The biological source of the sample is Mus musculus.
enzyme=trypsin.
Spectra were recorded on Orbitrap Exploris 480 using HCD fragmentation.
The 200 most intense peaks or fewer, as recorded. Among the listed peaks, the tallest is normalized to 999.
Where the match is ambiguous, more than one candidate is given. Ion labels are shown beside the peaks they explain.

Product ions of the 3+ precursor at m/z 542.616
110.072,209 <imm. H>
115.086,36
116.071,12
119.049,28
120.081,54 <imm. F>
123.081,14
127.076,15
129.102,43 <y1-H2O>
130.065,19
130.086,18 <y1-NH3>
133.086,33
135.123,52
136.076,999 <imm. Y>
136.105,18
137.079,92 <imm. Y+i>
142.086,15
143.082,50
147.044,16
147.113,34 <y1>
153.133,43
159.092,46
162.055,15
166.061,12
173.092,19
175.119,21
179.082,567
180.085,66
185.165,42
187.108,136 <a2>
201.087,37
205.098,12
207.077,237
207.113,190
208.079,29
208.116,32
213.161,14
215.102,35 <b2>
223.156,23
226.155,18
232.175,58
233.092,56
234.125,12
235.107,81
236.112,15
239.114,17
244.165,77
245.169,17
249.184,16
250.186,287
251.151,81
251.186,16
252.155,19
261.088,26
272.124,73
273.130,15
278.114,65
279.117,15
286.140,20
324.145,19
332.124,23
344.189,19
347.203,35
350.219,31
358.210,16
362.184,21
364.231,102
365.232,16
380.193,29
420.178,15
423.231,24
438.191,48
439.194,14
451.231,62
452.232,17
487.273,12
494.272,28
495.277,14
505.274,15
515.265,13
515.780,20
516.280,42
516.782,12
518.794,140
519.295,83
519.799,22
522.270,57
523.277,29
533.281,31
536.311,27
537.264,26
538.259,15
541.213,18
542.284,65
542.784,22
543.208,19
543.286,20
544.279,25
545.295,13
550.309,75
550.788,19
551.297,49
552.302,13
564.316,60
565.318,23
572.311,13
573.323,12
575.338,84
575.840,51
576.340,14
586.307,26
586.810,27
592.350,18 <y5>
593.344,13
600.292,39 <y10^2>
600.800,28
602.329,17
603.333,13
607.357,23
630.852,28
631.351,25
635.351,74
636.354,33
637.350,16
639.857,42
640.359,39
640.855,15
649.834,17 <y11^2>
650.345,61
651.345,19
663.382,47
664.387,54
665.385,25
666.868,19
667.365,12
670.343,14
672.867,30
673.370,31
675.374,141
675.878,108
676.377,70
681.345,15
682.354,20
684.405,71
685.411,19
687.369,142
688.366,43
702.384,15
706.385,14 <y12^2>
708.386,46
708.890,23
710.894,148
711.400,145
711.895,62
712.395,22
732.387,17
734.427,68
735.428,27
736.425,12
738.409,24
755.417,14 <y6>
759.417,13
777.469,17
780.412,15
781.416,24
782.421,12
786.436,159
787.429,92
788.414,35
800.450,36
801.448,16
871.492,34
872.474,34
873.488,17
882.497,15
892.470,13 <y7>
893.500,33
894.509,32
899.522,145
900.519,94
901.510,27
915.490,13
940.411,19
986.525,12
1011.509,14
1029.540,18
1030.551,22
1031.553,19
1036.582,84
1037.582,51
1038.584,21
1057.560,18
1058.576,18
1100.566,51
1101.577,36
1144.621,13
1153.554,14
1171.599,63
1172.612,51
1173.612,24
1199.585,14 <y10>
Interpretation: DVLVSGYHYFNALK - 80%